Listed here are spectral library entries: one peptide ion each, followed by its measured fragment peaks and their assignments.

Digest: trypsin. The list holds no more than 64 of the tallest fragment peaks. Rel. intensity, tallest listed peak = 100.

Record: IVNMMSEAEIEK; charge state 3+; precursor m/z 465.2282
m/z 101.107 (2) (imm K)
m/z 102.055 (14) (imm E)
m/z 104.053 (33) (imm M)
m/z 110.071 (8)
m/z 120.081 (74)
m/z 129.102 (32) (y1-18)
m/z 130.086 (15) (y1-17)
m/z 136.076 (15)
m/z 141.102 (6)
m/z 142.122 (4)
m/z 147.113 (23) (y1)
m/z 156.102 (3)
m/z 159.076 (8)
m/z 167.055 (3)
m/z 170.092 (3)
m/z 175.119 (9)
m/z 183.113 (9)
m/z 185.165 (11) (a2)
m/z 187.144 (8)
m/z 201.086 (3)
m/z 201.123 (100)
m/z 212.103 (11)
m/z 213.160 (11) (b2)
m/z 214.118 (3)
m/z 215.139 (7)
m/z 217.082 (2)
m/z 217.133 (20)
m/z 219.149 (29)
m/z 229.118 (7)
m/z 230.114 (3)
m/z 240.134 (3)
m/z 243.135 (2)
m/z 245.128 (30)
m/z 246.182 (3)
m/z 247.144 (3)
m/z 251.176 (3)
m/z 258.145 (9) (y2-18)
m/z 261.090 (3)
m/z 261.155 (9)
m/z 276.157 (11) (y2)
m/z 277.119 (2)
m/z 319.111 (3)
m/z 323.171 (6)
m/z 327.203 (28) (b3)
m/z 341.183 (2)
m/z 344.197 (10)
m/z 351.202 (9)
m/z 358.208 (66)
m/z 359.028 (4)
m/z 361.025 (21)
m/z 382.245 (3)
m/z 389.242 (3) (y3)
m/z 408.155 (2)
m/z 423.223 (7)
m/z 431.088 (7)
m/z 457.275 (16)
m/z 518.277 (3) (y4)
m/z 552.262 (3)
m/z 589.317 (13) (y5)
m/z 604.345 (13)
m/z 630.333 (3)
m/z 683.306 (19)
m/z 701.395 (20)
m/z 805.395 (3) (y7)
Reliability: 99%

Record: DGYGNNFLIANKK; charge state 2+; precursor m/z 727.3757
m/z 101.107 (1) (imm K)
m/z 110.071 (15)
m/z 119.049 (2)
m/z 120.081 (2) (imm F)
m/z 127.050 (2)
m/z 129.102 (46) (y1-18)
m/z 130.086 (8) (y1-17)
m/z 136.076 (100) (imm Y)
m/z 145.061 (1) (a2)
m/z 147.113 (11) (y1)
m/z 172.071 (1) (internal GN)
m/z 173.056 (2) (b2)
m/z 185.128 (2) (internal IA)
m/z 193.097 (7) (internal GY-28)
m/z 209.091 (2)
m/z 221.093 (2) (internal GY)
m/z 225.052 (1)
m/z 226.118 (6)
m/z 227.176 (2) (internal LI)
m/z 243.144 (5) (internal NK)
m/z 257.196 (1) (y2-18)
m/z 261.159 (1) (internal FL)
m/z 266.161 (2)
m/z 275.207 (7) (y2)
m/z 284.170 (4)
m/z 290.113 (2)
m/z 299.620 (1)
m/z 306.109 (2)
m/z 314.181 (2) (internal ANK)
m/z 318.109 (2) (b3-18)
m/z 336.119 (4) (b3)
m/z 372.224 (5) (y3-17)
m/z 375.205 (2) (internal NFL)
m/z 389.251 (10) (y3)
m/z 393.141 (2) (b4)
m/z 433.184 (1) (internal GNNF)
m/z 443.261 (4) (y4-17)
m/z 460.287 (29) (y4)
m/z 462.161 (2)
m/z 529.235 (2)
m/z 573.371 (14) (y5)
m/z 574.367 (2)
m/z 604.198 (2) (b6-17)
m/z 686.458 (14) (y6)
m/z 723.278 (2)
m/z 751.271 (6) (b7-17)
m/z 833.517 (7) (y7)
m/z 864.348 (2) (b8-17)
m/z 914.499 (5)
m/z 930.542 (2) (y8-17)
m/z 947.559 (7) (y8)
m/z 968.478 (1)
m/z 1061.602 (5) (y9)
m/z 1085.534 (1)
m/z 1101.600 (4) (y10-17)
m/z 1118.634 (13) (y10)
m/z 1122.297 (1)
m/z 1373.487 (1)
Reliability: 99%

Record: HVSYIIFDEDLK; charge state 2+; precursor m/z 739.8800
m/z 102.055 (2) (imm E)
m/z 110.071 (96) (imm H)
m/z 120.081 (16) (imm F)
m/z 129.102 (13) (y1-18)
m/z 130.086 (10) (y1-17)
m/z 134.701 (1)
m/z 136.076 (8) (imm Y)
m/z 138.065 (8)
m/z 147.113 (19) (y1)
m/z 147.131 (1)
m/z 153.624 (1)
m/z 164.118 (15)
m/z 169.133 (1)
m/z 174.957 (2)
m/z 183.113 (1)
m/z 183.185 (3)
m/z 192.113 (3)
m/z 200.140 (3)
m/z 209.119 (3)
m/z 209.139 (100) (a2)
m/z 211.180 (2)
m/z 215.138 (2)
m/z 216.098 (1)
m/z 223.107 (1) (internal SY-28)
m/z 227.175 (2) (internal II)
m/z 228.135 (1)
m/z 237.134 (73) (b2)
m/z 239.175 (3)
m/z 243.133 (2)
m/z 251.102 (5) (internal SY)
m/z 260.196 (16) (y2)
m/z 263.102 (2) (internal FD)
m/z 272.125 (3)
m/z 276.146 (10)
m/z 288.142 (2)
m/z 306.155 (2) (b3-18)
m/z 324.167 (6) (b3)
m/z 364.185 (12) (internal SYI)
m/z 375.223 (2) (y3)
m/z 469.215 (3) (b4-18)
m/z 475.549 (1)
m/z 477.269 (5) (internal SYII)
m/z 487.231 (2) (b4)
m/z 504.267 (6) (y4)
m/z 507.170 (7) (internal FDED)
m/z 572.318 (2) (a5)
m/z 592.250 (2)
m/z 600.313 (6) (b5)
m/z 619.291 (6) (y5)
m/z 620.257 (6)
m/z 713.396 (5) (b6)
m/z 766.359 (11) (y6)
m/z 879.444 (11) (y7)
m/z 983.422 (2)
m/z 992.519 (5) (y8)
m/z 1011.431 (3)
m/z 1155.585 (7) (y9)
m/z 1168.519 (2)
m/z 1201.575 (2)
m/z 1219.552 (5) (b10)
m/z 1242.619 (26) (y10)
m/z 1244.612 (6)
m/z 1341.680 (2) (y11)
m/z 1342.680 (6)
Reliability: 99%

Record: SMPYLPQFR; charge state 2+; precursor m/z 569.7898
m/z 86.096 (4) (imm L/I)
m/z 87.055 (11)
m/z 92.431 (8)
m/z 93.674 (1)
m/z 120.081 (2) (imm F)
m/z 127.748 (1)
m/z 130.129 (2)
m/z 136.076 (7) (imm Y)
m/z 143.082 (73)
m/z 175.119 (10) (y1)
m/z 191.085 (36) (a2)
m/z 219.080 (4) (b2)
m/z 226.118 (8) (internal PQ)
m/z 233.128 (67) (internal PY-28)
m/z 261.123 (71) (internal PY)
m/z 303.279 (2)
m/z 305.159 (2) (y2-17)
m/z 373.192 (2)
m/z 374.208 (13) (internal PYL)
m/z 530.271 (9) (y4-17)
m/z 547.298 (100) (y4)
m/z 547.382 (3)
m/z 660.382 (44) (y5)
m/z 796.960 (2)
m/z 823.443 (27) (y6)
m/z 824.458 (12)
m/z 920.496 (38) (y7)
Reliability: 99%